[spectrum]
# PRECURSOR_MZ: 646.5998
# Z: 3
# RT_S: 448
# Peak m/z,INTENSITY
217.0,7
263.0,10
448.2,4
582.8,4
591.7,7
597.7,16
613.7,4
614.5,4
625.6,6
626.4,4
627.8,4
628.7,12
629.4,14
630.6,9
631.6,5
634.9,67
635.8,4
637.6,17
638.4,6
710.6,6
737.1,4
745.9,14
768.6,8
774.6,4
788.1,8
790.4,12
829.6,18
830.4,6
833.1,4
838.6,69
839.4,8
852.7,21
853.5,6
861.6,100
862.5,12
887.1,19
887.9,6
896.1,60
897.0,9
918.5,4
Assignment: DTGENTEGKKDEDAGQDE
Certainty: very likely
Bond coverage: 8 of 17
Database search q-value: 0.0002
Taxon: Mus musculus
Observed mass: 1936.778 Da
Fragment matches: 217.0 is b2+ | 263.0 is y2+ | 448.2 is y4+ | 597.7 is b17+++ | 710.6 is b13++ | 745.9 is b14++ | 768.6 is y14++ | 774.6 is b15++ | 829.6 is b16-H2O++ | 833.1 is y15++ | 838.6 is b16++ | 861.6 is y16++ | 887.1 is b17-H2O++ | 896.1 is b17++

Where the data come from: The analysed material came from Mus musculus. The sample was digested using trypsin. Instrument of acquisition: LTQ Orbitrap Velos. Low-resolution MS/MS; allow 0.5 m/z on fragment masses.